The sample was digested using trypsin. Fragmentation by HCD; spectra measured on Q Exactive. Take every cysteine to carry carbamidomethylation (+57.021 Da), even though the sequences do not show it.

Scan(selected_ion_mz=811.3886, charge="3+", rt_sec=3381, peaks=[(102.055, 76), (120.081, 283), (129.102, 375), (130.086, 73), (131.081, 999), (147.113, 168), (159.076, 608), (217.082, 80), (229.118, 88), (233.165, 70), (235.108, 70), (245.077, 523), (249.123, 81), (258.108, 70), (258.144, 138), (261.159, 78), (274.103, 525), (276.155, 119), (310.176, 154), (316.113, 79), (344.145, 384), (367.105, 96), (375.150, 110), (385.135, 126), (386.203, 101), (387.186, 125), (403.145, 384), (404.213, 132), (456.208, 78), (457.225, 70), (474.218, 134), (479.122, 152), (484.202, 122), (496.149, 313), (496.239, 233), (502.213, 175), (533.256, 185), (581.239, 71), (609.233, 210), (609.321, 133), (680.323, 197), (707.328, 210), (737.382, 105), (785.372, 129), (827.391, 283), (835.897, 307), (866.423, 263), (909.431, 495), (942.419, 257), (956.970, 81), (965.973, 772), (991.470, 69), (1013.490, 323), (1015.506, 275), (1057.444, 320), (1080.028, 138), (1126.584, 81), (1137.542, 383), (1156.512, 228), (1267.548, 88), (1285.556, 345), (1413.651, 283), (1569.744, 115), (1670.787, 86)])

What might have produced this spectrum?
1) SADEVLFTGVKEVDDFFEQEK: very high

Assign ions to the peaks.
m/z 147.11: y1
m/z 276.16: y2
m/z 404.21: y3
m/z 533.26: y4
m/z 680.32: y5
m/z 827.39: y6
m/z 942.42: y7
m/z 1057.44: y8
m/z 1156.51: y9
m/z 1285.56: y10
m/z 1413.65: y11
m/z 707.33: y11²⁺
m/z 1569.74: y13
m/z 785.37: y13²⁺
m/z 1670.79: y14
m/z 835.90: y14²⁺
m/z 909.43: y15²⁺
m/z 965.97: y16²⁺
m/z 1015.51: y17²⁺
m/z 1080.03: y18²⁺
m/z 1137.54: y19²⁺
m/z 159.08: b2
m/z 274.10: b3
m/z 403.15: b4
m/z 502.21: b5
m/z 129.10: y1-H2O
m/z 130.09: y1-NH3
m/z 258.14: y2-H2O
m/z 386.20: y3-H2O
m/z 387.19: y3-NH3
m/z 1267.55: y10-H2O
m/z 956.97: y16-H2O²⁺
m/z 385.14: b4-H2O
m/z 484.20: b5-H2O
m/z 131.08: a2
m/z 375.15: a4
m/z 474.22: a5
m/z 217.08: int DE-CO
m/z 229.12: int EV
m/z 233.17: int LF-CO
m/z 245.08: int DE
m/z 249.12: int FT
m/z 258.11: int EQ
m/z 261.16: int LF
m/z 316.11: int ADE
m/z 344.15: int DEV
m/z 457.23: int DEVL
m/z 102.06: imm. E
m/z 120.08: imm. F

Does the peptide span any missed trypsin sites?
Missed after K11; count 1.

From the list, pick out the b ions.
b2, b3, b4 and b5.